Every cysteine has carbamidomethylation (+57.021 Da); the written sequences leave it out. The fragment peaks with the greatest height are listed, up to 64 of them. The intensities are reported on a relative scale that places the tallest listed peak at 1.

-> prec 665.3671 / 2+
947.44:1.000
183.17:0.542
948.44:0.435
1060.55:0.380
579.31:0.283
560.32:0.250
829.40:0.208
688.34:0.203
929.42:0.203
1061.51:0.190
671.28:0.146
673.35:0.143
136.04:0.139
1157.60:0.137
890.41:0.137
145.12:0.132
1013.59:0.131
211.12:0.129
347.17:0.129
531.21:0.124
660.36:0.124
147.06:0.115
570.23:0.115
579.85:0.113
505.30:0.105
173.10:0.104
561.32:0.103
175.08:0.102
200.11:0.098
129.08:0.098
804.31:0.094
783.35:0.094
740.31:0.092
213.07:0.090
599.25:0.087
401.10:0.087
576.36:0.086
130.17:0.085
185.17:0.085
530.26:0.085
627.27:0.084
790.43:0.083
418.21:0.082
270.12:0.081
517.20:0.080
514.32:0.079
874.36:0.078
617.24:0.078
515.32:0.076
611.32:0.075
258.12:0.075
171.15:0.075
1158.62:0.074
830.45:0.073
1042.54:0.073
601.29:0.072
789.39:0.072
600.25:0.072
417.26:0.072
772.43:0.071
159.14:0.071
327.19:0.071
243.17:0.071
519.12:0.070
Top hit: TAPIGTEELASLK
Certainty: very strong
Runners-up: none
Mods: none
Molecular formula: C58H100N14O21
Error: +0.7 ppm
Share of listed intensity explained: 48%
Species: Trichodesmium erythraeum
Order taken from the database: T1-A2, S11-L12
Fragment assignments:
947.44:1.000 y9
183.17:0.542 unassigned
948.44:0.435 y9 M+1
1060.55:0.380 y10
579.31:0.283 y11++
560.32:0.250 unassigned
829.40:0.208 unassigned
688.34:0.203 unassigned
929.42:0.203 y9-H2O
1061.51:0.190 y10 M+1
671.28:0.146 unassigned
673.35:0.143 unassigned
136.04:0.139 unassigned
1157.60:0.137 y11
890.41:0.137 y8
145.12:0.132 a2
1013.59:0.131 unassigned
211.12:0.129 unassigned
347.17:0.129 y3
531.21:0.124 y5
660.36:0.124 y6
147.06:0.115 y1
570.23:0.115 unassigned
579.85:0.113 unassigned
505.30:0.105 unassigned
173.10:0.104 b2
561.32:0.103 unassigned
175.08:0.102 unassigned
200.11:0.098 unassigned
129.08:0.098 y1-H2O
804.31:0.094 unassigned
783.35:0.094 unassigned
740.31:0.092 unassigned
213.07:0.090 unassigned
599.25:0.087 unassigned
401.10:0.087 y4-NH3
576.36:0.086 unassigned
130.17:0.085 unassigned
185.17:0.085 unassigned
530.26:0.085 unassigned
627.27:0.084 unassigned
790.43:0.083 unassigned
418.21:0.082 y4
270.12:0.081 b3
517.20:0.080 unassigned
514.32:0.079 y5-NH3
874.36:0.078 unassigned
617.24:0.078 unassigned
515.32:0.076 unassigned
611.32:0.075 unassigned
258.12:0.075 unassigned
171.15:0.075 unassigned
1158.62:0.074 y11 M+1
830.45:0.073 unassigned
1042.54:0.073 unassigned
601.29:0.072 unassigned
789.39:0.072 y7
600.25:0.072 unassigned
417.26:0.072 unassigned
772.43:0.071 y7-NH3
159.14:0.071 unassigned
327.19:0.071 unassigned
243.17:0.071 y2-NH3
519.12:0.070 unassigned

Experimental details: The sample was sourced from Trichodesmium erythraeum IMS101. Experimental condition: strain: IMS101. The proteins were cleaved with trypsin. Which instrument? Orbitrap Fusion. Low-resolution MS/MS; allow 0.5 m/z on fragment masses.